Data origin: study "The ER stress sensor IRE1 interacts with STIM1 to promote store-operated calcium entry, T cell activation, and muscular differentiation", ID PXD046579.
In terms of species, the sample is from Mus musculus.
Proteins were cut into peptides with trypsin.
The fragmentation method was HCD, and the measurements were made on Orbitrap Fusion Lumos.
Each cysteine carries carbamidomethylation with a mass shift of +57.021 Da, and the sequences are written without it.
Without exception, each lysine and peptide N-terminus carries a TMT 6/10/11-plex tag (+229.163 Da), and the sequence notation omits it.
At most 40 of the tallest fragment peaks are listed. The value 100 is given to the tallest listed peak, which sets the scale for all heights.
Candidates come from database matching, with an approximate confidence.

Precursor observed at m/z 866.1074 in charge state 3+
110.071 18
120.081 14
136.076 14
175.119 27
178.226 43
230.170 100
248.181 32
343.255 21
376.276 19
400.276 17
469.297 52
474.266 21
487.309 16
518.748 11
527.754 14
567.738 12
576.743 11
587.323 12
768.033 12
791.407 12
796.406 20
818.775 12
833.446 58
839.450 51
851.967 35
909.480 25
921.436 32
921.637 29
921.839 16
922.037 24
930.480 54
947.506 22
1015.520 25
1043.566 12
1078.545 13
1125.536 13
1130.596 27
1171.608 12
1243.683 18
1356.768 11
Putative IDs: {"LGS[Phospho]PDDGNSALLSLPGYRPTTR": "90%"}
Elemental formula: C106[13C]4H180N30[15N]O39P
Calculated mass: 2595.2897 Da
Share of listed intensity explained: 59%
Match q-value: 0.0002
Neutral mass: 2595.300 Da
Order not fixed by the main ion series: P4-D5, G7-L14, P15-R18, P19-T21
Labelled peaks: 136.076 imm(Y), 175.119 y1, 230.170 cleaved tag, 343.255 b1, 400.276 b2, 469.297 b3-98, 474.266 y4, 796.406 b6-98, 833.446 p-98^3, 851.967 y16^2, 909.480 y17^2, 930.480 y8-17, 947.506 y8, 1015.520 y19^2, 1043.566 y9-17, 1078.545 y21-98^2, 1125.536 b10-98, 1130.596 y10-17, 1243.683 y11-17, 1356.768 y12-17